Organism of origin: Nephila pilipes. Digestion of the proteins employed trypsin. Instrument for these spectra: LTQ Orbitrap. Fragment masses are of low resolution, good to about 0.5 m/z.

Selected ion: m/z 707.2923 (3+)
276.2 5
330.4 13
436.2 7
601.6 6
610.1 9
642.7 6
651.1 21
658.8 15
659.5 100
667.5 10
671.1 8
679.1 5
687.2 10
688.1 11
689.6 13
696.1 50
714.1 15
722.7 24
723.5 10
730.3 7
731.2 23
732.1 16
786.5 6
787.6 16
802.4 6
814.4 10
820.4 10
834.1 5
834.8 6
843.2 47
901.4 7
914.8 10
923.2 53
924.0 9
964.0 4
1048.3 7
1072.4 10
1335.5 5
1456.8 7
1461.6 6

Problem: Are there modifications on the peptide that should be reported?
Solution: Yes, the peptide is modified: carbamidomethylation on C1, carbamidomethylation on C3 and carbamidomethylation on C16.

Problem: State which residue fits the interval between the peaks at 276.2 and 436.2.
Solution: The gap is 160.0, which matches cysteine (C) with carbamidomethylation, residue mass 160.0.

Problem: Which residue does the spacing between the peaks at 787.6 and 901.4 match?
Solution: With a residue mass of 114.0, asparagine (N) matches the gap of 113.8.

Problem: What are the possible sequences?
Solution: C(+57.02)DC(+57.02)GGNRPMGNNGAPC(+57.02)NIR 0.99

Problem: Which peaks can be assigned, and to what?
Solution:
mz,ion
659.5,y5
330.4,y5++
787.6,y7
901.4,y8
651.1,y12++
1456.8,y13
814.4,y15++
843.2,y16++
923.2,y17++
276.2,b2
436.2,b3
820.4,b7
1048.3,b9
667.5,b12++
696.1,b13++
1461.6,b14
731.2,b14++
834.1,y16-H2O++
802.4,b7-H2O
610.1,b11++ or y17-NH3+++
722.7,b14-H2O++ or b14-NH3++

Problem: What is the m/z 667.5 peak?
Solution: m/z 667.5 is b12++: the first 12 residues (CDCGGNRPMGNN), charge 2+.

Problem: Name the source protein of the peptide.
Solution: Spider venom protein (NPIL_327901, A0A8X6UKS0), residues 101 to 119.

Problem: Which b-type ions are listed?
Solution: b2, b3, b7, b9, b12, b13 and b14.